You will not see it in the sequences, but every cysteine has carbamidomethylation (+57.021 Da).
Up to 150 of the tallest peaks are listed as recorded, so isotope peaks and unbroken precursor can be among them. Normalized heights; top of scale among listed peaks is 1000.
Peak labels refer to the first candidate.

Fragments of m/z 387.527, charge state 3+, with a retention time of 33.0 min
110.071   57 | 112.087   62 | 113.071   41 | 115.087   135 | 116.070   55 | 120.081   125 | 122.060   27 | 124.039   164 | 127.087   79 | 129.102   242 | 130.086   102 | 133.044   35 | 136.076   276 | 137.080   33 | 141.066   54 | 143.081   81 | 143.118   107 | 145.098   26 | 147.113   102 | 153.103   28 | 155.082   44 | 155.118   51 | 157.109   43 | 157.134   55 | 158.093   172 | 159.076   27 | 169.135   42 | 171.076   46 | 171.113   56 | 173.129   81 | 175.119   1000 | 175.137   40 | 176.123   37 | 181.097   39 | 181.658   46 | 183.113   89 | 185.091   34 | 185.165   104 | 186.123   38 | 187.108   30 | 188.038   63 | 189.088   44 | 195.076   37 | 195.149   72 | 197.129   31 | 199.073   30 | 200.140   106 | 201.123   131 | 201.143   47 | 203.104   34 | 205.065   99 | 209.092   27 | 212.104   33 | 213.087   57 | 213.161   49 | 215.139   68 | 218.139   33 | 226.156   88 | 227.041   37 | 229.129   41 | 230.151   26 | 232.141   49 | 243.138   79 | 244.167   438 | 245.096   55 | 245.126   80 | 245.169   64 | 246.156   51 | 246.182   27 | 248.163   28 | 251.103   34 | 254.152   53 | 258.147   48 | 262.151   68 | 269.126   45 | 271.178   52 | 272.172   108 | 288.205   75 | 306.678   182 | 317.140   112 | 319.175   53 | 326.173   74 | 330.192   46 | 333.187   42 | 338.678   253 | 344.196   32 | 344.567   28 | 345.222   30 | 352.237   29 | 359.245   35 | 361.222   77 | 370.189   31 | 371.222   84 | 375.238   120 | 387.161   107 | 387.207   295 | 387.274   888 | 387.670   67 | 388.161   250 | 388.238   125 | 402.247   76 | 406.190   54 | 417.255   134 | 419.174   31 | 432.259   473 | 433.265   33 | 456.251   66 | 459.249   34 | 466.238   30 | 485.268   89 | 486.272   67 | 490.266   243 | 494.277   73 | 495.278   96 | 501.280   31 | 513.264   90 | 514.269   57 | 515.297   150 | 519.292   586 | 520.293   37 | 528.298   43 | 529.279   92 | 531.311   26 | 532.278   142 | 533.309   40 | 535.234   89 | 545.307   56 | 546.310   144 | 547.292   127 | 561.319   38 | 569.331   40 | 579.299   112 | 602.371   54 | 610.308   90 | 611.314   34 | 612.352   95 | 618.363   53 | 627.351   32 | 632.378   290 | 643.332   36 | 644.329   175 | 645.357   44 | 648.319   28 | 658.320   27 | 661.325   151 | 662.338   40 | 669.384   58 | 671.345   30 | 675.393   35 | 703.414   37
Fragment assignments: 112.087 (immonium R-NH3) | 133.044 (immonium C(cam)) | 157.109 (y1-H2O) | 158.093 (y1-NH3) | 159.076 (b2²⁺) | 175.119 (y1) | 176.123 (y1 M+1) | 317.140 (b2) | 406.190 (y3) | 485.268 (a4) | 513.264 (b4) | 514.269 (b4 M+1) | 535.234 (y4) | 648.319 (y5)
Possible sequences:
1. RCPVIEACR (0.90)
Monoisotopic mass: 1159.5590 Da
Matched intensity: 13%
Backbone bonds with an ion: 5 of 8
Protein's organism: Mycobacterium tuberculosis
Measured neutral mass: 1159.559 Da
Residues the ladder does not order: R1-C2, P3-V4, A7-C8
Probable co-eluting peptide: AALSAVSR, 2+, precursor 387.73. Ions: 143.081 (b2) | 262.151 (y2) | 361.222 (y3) | 432.259 (y4) | 519.292 (y5) | 632.378 (y6) | 703.414 (y7)

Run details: Sample source (organism): Mycobacterium tuberculosis H37Rv. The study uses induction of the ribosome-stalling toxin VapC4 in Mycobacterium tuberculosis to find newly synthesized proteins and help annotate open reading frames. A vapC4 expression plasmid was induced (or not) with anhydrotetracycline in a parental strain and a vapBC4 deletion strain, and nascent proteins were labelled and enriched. Digestion was done with trypsin. Instrument of acquisition: Orbitrap Eclipse.